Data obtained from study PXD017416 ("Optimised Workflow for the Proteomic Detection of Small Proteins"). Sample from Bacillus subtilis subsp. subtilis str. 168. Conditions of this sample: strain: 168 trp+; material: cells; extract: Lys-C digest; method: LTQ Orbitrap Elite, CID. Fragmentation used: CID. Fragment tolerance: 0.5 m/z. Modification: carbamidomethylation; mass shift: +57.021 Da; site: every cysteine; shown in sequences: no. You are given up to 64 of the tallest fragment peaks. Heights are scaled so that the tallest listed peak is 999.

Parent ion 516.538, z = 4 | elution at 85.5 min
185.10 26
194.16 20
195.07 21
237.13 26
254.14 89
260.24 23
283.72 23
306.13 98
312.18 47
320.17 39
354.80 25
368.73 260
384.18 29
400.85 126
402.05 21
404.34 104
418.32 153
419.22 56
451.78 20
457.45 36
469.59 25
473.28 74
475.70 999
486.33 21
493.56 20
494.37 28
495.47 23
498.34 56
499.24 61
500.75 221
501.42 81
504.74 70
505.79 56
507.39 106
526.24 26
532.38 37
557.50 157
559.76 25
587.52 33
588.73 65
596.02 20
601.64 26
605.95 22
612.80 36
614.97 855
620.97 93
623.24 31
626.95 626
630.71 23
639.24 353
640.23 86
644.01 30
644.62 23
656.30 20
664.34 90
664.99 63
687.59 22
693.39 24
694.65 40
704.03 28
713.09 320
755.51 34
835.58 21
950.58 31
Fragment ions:
y7++: 400.85
y9++: 500.75
y10++: 557.50
y11++: 614.97
y12++: 664.34
y13++: 713.09
b5: 526.24
b6: 639.24
b7++: 368.73
b8: 835.58
b8++: 418.32
b10++: 532.38
y11-H2O+++: 404.34
b9++ or y13+++: 475.70
b6 M+1: 640.23
Likeliest peptide: AGHPYIPVDLSIPSERIAK (confidence 99%)
Modified residues: none; Elemental formula: C94H151N25O27; From protein: D-alanine--D-alanyl carrier protein ligase (dltA, P39581); Residues: 75-93; Protein's organism: Bacillus subtilis; Observed mass: 2062.123 Da